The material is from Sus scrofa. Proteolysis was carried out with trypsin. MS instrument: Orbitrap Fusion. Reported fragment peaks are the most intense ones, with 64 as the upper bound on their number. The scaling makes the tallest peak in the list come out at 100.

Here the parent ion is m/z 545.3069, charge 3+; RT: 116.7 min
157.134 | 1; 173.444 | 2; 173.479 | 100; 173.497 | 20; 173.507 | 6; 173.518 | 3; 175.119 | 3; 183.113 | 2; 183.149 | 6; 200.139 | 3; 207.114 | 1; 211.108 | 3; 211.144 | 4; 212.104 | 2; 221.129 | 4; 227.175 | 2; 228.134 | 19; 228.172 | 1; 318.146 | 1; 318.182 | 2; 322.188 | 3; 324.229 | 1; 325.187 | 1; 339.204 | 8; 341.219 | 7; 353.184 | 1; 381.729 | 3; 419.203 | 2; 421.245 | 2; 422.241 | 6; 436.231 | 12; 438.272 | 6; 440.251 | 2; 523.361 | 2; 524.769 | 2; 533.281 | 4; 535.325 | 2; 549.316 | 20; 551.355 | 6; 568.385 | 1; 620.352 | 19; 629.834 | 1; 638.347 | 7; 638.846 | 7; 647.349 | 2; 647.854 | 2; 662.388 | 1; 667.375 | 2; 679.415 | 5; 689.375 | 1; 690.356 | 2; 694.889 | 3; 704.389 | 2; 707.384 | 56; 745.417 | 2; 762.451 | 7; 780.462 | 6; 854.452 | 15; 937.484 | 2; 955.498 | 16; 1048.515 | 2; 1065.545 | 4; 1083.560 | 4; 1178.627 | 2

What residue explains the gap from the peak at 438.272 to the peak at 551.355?
With a residue mass of 113.084, leucine or isoleucine (L/I) matches the gap of 113.083.

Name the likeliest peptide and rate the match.
INLPIQTFSALNFR
How sure: high, 99%

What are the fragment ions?
175.12	y(1)
183.15	internal-LP-28
200.14	a(2)
211.11	b(2)-17
211.14	internal-LP
228.13	b(2)
322.19	y(2)
324.23	internal-LPI
325.19	internal-NLP
339.20	internal-PIQ
341.22	b(3)
419.20	y(3)-17
421.25	b(4)-17
436.23	y(3)
438.27	b(4)
440.25	internal-PIQT
523.36	a(5)
533.28	y(9)-18(2+)
549.32	y(4)
551.36	b(5)
620.35	y(5)
638.35	y(11)-18(2+)
638.85	y(11)-18(2+) M+1
647.35	y(11)(2+)
647.85	y(11)(2+) M+1
662.39	b(6)-17
679.42	b(6)
689.38	y(6)-18
690.36	y(6)-17
694.89	y(12)-18(2+)
707.38	y(6)
762.45	b(7)-18
780.46	b(7)
854.45	y(7)
937.48	y(8)-18
955.50	y(8)
1065.55	y(9)-18
1083.56	y(9)
1178.63	y(10)-18

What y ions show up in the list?
y1, y2, y3, y4, y5, y6, y7, y8, y9 and y11.